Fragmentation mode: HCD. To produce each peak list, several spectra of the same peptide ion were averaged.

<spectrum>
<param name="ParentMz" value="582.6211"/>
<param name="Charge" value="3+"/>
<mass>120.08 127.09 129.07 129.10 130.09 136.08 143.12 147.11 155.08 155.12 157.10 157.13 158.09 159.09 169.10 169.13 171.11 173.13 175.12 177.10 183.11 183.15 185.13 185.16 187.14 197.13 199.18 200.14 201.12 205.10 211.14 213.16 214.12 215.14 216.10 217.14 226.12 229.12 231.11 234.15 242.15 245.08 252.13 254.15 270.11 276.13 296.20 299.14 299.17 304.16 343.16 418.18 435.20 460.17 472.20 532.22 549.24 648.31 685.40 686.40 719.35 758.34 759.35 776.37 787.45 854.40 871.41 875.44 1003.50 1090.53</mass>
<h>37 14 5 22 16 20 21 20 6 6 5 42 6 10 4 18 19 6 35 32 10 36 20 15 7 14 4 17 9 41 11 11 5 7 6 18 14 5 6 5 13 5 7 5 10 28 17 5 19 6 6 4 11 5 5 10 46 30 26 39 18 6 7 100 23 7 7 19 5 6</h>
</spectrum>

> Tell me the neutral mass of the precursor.
1744.841 Da, which is the difference m/z − 1.00728 multiplied by 3.

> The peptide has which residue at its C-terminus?
Arginine (R).

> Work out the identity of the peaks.
175.12 (y1 +R), 304.16 (y2 +E), 435.20 (y3 +M), 549.24 (y4 +N), 648.31 (y5 +V), 719.35 (y6 +A), 776.37 (y7 +G), 875.44 (y8 +V), 1003.50 (y10 +GA), 1090.53 (y11 +S), 185.13 (b2 +AI), 299.17 (b3 +N), 871.41 (b9), 158.09 (y1-NH3), 418.18 (y3-NH3), 532.22 (y4-NH3), 759.35 (y7-NH3), 157.13 (a2), 216.10 (internal SGA), 343.16 (internal NID), 472.20 (internal NIDE)

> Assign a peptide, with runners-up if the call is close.
AINIDESGAVGAVNMER (99%)

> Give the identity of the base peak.
The m/z 776.37 peak is y7, meaning the last 7 residues (GAVNMER), charge 1+.

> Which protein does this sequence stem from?
Hydrogenase-1 large chain (hyaB, P0ACD8), residues 240 to 256.

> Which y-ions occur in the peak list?
y1, y2, y3, y4, y5, y6, y7, y8, y10 and y11.

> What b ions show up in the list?
b2, b3 and b9.